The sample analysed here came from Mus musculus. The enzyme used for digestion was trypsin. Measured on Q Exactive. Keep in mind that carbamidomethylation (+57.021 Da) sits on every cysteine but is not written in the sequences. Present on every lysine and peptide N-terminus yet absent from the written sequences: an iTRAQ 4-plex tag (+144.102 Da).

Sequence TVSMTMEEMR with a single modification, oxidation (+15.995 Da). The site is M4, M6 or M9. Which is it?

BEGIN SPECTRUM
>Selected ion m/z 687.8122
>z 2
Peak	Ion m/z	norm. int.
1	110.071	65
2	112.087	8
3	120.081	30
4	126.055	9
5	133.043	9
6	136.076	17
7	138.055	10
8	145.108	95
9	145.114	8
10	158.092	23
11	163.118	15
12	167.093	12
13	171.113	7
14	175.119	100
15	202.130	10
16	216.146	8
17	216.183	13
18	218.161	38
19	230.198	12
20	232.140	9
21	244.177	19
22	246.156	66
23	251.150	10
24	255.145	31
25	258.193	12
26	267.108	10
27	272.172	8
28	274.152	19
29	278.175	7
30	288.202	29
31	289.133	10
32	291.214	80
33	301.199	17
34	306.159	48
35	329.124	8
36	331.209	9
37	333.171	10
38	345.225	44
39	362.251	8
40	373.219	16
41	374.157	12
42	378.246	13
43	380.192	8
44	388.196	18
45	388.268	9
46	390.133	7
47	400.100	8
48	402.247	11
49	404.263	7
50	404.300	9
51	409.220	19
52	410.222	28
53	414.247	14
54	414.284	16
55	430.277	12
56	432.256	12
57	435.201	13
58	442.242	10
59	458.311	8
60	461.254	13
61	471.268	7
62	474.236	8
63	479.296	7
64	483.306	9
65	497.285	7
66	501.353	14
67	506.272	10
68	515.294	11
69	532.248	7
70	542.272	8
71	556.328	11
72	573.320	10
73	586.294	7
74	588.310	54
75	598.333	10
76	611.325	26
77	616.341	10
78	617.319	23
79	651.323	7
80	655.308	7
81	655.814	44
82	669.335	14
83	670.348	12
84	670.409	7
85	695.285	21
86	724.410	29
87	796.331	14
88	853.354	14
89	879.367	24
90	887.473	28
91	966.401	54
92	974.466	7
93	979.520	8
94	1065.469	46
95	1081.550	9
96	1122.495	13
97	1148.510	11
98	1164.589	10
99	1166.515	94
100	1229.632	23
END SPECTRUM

It is on M4, making the peptide TVSM(+15.99)TMEEMR. Supporting ion data: y5 at 695.285 and y6 at 796.331. Fit: M4, not M6. The site that agrees with y2 at 306.159, y5 at 695.285 and y6 at 796.331 is M4 and not M9.

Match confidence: confident, 99%
Peak assignments: y1 (175.119), whole tag (145.108), b1 (246.156), y8-CH4SO (966.401), y2 (306.159), y9-CH4SO (1065.469), b2 (345.225), parent-CH4SO^2+ (655.814), a1 (218.161), y7-CH4SO (879.367), y1-NH3 (158.092), y5 (695.285), b3-H2O (414.247), y6 (796.331), y3 (435.201), b3 (432.256), b4-CH4SO (515.294), b5-CH4SO (616.341), y2-NH3 (289.133), R-NH3 immonium (112.087), internal MEE (390.133), a3 (404.263)